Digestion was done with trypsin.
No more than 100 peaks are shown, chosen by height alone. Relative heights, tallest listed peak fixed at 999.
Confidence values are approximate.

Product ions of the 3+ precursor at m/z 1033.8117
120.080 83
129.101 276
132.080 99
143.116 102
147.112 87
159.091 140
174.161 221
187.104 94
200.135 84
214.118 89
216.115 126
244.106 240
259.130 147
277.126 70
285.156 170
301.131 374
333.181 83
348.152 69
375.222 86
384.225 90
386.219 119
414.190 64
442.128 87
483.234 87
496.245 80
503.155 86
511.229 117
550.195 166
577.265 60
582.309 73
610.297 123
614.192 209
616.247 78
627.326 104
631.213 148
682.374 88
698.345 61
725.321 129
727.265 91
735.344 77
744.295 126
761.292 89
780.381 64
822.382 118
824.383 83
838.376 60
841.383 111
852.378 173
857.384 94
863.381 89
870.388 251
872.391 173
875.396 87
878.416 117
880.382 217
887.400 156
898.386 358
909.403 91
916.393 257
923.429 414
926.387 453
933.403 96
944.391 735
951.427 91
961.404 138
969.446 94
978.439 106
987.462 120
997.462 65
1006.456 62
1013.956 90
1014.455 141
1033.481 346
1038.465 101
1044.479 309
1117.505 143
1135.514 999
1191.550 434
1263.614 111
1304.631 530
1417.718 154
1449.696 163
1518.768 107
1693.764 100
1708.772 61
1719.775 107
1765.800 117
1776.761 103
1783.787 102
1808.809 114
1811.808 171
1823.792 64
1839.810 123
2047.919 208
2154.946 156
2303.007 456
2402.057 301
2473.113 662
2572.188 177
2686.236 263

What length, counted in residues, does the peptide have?
Its length is 28 residues.

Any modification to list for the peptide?
Modified: yes (deamidation on N19).

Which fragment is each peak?
1135.514 [y11], 2473.113 [y22], 2303.007 [y20], 923.429 [y9], 301.131 [b3], 2402.057 [y21], 2686.236 [y24], 244.106 [b2], 2572.188 [y23], 285.156 [int. GIN], 1449.696 [y13], 259.130 [y2-NH3], 1117.505 [y11-H2O], 1014.455 [y18²⁺ iso1], 159.091 [immonium W], 216.115 [a2], 610.297 [b6-NH3], 822.382 [y8], 511.229 [b5-NH3], 1808.809 [y16], 1263.614 [y12], 978.439 [y17²⁺], 627.326 [b6], 1038.465 [y10], 1693.764 [y15], 969.446 [y17-H2O²⁺], 384.225 [int. GINV], 1013.956 [y18²⁺], 147.112 [y1], 375.222 [y3], 120.080 [immonium F], 735.344 [y7], 838.376 [y15-H2O²⁺]

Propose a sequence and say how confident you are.
GWGINVAVFEAFDEDWKPN[Deamidated]TSGTSDVEK [99%]

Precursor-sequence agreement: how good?
Calculation gives m/z 1033.8121, hence an error of -0.4 ppm.